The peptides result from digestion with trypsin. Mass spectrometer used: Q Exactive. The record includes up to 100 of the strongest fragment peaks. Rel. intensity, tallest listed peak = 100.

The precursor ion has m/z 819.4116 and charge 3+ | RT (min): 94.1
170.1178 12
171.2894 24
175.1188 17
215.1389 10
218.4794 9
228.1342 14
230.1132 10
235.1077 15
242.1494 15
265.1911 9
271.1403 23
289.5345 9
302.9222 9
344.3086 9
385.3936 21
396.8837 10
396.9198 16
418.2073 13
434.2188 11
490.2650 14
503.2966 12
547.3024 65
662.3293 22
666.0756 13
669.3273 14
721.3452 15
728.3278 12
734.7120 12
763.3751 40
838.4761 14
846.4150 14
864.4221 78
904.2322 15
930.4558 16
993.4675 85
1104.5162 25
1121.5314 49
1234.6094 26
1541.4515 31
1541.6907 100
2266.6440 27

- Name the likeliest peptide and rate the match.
  - GVNFIQVTEAYLQETTDIMQR, probability 99%

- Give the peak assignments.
  175.1188 = y1, 228.1342 = internal QV, 235.1077 = internal AY, 242.1494 = internal IQ, 271.1403 = b3, 418.2073 = b4, 434.2188 = y3, 547.3024 = y4, 662.3293 = y5, 763.3751 = y6, 846.4150 = y7-18, 864.4221 = y7, 993.4675 = y8, 1121.5314 = y9, 1234.6094 = y10

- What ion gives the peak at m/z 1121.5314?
  The peak at m/z 1121.5314 belongs to y9, i.e. the last 9 residues (QETTDIMQR), charge 1+.

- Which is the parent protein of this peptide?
  Flagellin (flaB, A0A0B7GSK7, Treponema phagedenis), residues 69 to 89.

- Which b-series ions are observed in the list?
  b3 and b4.

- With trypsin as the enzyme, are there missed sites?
  No missed cleavages.